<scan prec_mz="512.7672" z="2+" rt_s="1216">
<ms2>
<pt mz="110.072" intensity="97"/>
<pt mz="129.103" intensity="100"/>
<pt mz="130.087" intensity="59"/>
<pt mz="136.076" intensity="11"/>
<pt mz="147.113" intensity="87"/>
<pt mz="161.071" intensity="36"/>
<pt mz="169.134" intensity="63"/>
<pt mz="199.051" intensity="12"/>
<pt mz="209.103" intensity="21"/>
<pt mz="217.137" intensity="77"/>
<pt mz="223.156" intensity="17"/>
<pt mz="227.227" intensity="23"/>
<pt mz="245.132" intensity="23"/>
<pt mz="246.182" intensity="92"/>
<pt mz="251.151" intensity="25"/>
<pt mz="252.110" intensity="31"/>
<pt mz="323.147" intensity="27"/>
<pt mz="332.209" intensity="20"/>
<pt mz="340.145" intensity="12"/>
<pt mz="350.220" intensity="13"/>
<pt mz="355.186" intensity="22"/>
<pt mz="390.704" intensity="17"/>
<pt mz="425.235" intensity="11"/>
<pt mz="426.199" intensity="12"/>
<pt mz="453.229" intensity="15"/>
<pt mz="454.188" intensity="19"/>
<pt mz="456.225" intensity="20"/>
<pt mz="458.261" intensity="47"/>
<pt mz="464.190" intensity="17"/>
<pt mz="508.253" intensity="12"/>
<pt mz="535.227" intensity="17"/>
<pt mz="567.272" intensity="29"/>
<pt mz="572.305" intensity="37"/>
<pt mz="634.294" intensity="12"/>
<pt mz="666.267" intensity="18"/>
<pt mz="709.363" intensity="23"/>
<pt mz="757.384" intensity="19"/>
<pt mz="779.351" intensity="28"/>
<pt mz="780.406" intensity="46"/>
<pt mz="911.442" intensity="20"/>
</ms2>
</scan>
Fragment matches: y1 +K (147.113), y2 +V (246.182), y4 +PD (458.261), y5 +N (572.305), y6 +H (709.363), y6++ (355.186), y7 +A (780.406), y7++ (390.704), y8 +M (911.442), y8++ (456.225), b2 +IM (245.132), b4 +AH (453.229), b5 +N (567.272), b7 +PD (779.351), y1-H2O (129.103), y1-NH3 (130.087), a2 (217.137), a4 (425.235), int AH (209.103), int HN (252.110), int AHN (323.147), int MAH (340.145), int NPDV (426.199), int MAHN (454.188), int HNPD (464.190), immonium H (110.072)
Peptide: IMAHNPDVK - confident, 99%
Modified residues: none; Formula: C44H73N13O13S; Monoisotopic mass: 1023.5172 Da; Matched intensity: 77%; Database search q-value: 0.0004; Organism: Danio rerio; Precursor neutral mass: 1023.520 Da; Termini: one end was not made by the enzyme

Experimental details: Species: Danio rerio. Proteins were cut into peptides with trypsin. The technique used to fragment the peptides was HCD.